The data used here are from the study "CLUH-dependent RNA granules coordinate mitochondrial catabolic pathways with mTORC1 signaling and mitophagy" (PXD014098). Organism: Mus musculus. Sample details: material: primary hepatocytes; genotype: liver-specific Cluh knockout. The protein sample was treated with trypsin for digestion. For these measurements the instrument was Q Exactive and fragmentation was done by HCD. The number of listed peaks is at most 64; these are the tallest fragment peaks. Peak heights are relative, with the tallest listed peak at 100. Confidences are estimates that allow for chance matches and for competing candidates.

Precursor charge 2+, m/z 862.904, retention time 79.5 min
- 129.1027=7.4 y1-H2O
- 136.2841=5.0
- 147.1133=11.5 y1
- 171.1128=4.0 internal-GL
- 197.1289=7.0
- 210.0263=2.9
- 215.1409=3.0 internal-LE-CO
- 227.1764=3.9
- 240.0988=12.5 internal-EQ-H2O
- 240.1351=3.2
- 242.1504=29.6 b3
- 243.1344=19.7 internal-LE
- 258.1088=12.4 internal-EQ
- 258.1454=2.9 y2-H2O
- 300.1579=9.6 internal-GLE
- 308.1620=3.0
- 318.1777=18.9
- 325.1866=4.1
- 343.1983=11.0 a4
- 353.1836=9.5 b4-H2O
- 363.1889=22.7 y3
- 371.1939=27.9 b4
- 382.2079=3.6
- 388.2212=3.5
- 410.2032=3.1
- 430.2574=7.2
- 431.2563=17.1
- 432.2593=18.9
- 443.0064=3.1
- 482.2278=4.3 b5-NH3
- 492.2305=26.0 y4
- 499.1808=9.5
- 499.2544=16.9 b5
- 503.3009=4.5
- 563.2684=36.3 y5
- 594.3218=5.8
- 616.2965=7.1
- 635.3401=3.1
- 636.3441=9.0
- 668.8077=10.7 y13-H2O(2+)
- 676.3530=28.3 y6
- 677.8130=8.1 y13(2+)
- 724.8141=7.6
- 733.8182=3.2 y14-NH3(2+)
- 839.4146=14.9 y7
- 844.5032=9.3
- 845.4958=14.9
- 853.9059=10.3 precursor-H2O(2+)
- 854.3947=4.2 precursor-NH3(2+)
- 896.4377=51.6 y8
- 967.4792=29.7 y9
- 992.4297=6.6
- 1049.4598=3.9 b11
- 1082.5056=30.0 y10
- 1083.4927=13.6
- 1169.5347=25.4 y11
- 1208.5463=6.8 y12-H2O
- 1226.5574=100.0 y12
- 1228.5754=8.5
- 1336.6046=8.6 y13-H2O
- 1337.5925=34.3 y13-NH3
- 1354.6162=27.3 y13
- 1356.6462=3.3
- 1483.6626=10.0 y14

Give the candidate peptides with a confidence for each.
AGLEQGSDAGYLAESQ(+0.98)K
Estimated confidence: 98%
Competing matches: none found

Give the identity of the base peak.
The peak at m/z 1226.5574 is assigned to y12, which represents the last 12 residues (GSDAGYLAESQK), charge 1+.

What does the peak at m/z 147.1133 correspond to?
Peak at m/z 147.1133, assigned y1: the last residue (K), charge 1+.

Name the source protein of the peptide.
Trifunctional enzyme subunit alpha, mitochondrial (Hadha, Q8BMS1), residues 310 to 326.